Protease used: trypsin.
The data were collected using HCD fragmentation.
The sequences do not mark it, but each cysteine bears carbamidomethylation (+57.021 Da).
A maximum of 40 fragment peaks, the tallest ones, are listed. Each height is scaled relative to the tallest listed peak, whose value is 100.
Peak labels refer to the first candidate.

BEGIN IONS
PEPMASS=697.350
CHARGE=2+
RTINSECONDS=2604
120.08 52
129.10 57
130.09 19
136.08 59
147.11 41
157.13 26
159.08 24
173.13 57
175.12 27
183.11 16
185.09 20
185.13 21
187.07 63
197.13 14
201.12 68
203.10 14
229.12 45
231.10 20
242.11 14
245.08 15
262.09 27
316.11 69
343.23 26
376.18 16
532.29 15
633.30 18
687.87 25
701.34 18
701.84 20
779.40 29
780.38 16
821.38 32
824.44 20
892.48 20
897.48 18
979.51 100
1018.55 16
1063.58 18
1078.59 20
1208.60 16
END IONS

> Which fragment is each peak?
  147.11 y1 +K
  779.40 y6
  892.48 y7 +I
  979.51 y8 +S
  1078.59 y9 +V
  187.07 b2 +AD
  316.11 b3 +E
  129.10 y1-H2O
  130.09 y1-NH3
  159.08 a2
  120.08 imm(F)

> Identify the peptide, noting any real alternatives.
ADEVSIENEFIK (99%)

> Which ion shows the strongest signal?
Ion: y8. m/z: 979.51. Corresponds to the last 8 residues (SIENEFIK), charge 1+.

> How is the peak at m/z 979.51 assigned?
You are looking at y8 at m/z 979.51, which corresponds to the last 8 residues (SIENEFIK), charge 1+.

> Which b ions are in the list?
b2 and b3.

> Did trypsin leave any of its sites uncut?
None present.